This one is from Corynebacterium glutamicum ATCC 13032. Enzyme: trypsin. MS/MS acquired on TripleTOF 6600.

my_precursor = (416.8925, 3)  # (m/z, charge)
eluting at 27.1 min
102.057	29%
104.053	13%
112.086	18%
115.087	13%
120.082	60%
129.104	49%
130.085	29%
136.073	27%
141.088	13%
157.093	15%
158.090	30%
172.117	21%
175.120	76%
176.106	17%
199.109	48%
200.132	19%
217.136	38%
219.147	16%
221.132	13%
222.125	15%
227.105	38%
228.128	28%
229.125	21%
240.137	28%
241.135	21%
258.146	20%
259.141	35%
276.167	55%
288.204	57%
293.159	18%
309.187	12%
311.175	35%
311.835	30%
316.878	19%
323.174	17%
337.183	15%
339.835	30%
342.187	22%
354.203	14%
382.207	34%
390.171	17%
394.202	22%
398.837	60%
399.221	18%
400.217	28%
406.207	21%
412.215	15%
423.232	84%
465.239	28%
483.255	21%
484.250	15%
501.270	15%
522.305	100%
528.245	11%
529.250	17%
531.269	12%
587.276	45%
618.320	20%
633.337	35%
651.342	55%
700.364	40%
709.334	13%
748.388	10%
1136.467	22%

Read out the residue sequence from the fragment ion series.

Precursor: m/z 416.8925; charge: 3+; neutral mass: 1247.656 Da.

The y ions, taken from the C-terminus, build up from water plus a proton (19.018):
y1 175.120: +156.102 = R
y2 276.167: +101.047 = T
y3 423.232: +147.065 = F
y4 522.305: +99.073 = V
y5 651.342: +129.037 = E
y6 748.388: +97.046 = P
End of the y ladder to MH+: 500.27 = a gap that this step does not resolve

b series, reading in from the N-terminus, initial value a proton (1.007):
b2 258.146: +257.139 = a gap consistent with E + K, or R + T
b4 400.217: +142.071 = possibly A + A
b5 501.270: +101.053 = T

Reading, N- to C-terminus: (257.139 Da)(142.071 Da)TPEVFTR (unresolved stretches are given as masses).

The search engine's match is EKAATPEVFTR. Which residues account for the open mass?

Gap 257.139 -> EK (257.138)
Gap 142.071 -> AA (142.074)
Peptide mass: 1247.651 Da (calculated).

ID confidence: 99%
Labelled peaks:
175.120	y1
276.167	y2
423.232	y3
522.305	y4
651.342	y5
748.388	y6
258.146	b2
400.217	b4
501.270	b5
158.090	y1-NH3
259.141	y2-NH3
406.207	y3-NH3
633.337	y5-H2O
240.137	b2-H2O
311.175	b3-H2O
382.207	b4-H2O
483.255	b5-H2O
484.250	b5-NH3
102.057	a1
199.109	internal TP
112.086	imm. R-NH3
120.082	imm. F